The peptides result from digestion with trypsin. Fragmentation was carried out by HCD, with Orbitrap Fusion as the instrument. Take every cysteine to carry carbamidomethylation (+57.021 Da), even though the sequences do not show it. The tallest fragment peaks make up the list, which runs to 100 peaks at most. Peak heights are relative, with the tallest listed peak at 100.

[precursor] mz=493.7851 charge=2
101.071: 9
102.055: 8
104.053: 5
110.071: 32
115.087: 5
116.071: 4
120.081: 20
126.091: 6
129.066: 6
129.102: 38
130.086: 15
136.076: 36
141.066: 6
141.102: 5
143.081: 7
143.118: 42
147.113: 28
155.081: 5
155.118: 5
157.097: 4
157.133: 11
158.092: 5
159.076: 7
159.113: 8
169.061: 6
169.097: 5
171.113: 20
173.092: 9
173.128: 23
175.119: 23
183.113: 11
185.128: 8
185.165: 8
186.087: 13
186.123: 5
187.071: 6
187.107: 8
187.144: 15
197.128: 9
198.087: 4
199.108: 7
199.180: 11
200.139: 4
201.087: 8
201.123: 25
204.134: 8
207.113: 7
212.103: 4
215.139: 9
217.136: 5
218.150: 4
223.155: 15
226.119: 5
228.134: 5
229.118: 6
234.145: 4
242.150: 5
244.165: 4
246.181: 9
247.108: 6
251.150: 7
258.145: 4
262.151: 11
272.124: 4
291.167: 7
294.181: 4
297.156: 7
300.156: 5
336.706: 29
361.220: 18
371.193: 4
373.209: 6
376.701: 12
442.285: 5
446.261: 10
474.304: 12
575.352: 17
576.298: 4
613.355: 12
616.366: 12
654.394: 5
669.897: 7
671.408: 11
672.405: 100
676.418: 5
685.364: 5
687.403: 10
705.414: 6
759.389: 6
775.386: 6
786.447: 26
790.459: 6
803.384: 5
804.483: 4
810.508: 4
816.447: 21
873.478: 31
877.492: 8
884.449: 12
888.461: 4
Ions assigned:
175.12 → y1 +R
262.15 → y2 +S
361.22 → y3 +V
474.30 → y4 +I
575.35 → y5 +T
672.41 → y6 +P
336.71 → y6++
786.45 → y7 +N
873.48 → y8 +S
201.12 → b2 +IS
158.09 → y1-NH3
654.39 → y6-H2O
183.11 → b2-H2O
297.16 → b3-H2O
173.13 → a2
Putative peptide: ISNPTIVSR [99%]
Modified residues: none
Precursor mass error: +0.0 ppm
Neutral mass: 985.556 Da
Residues whose order the peaks leave open: none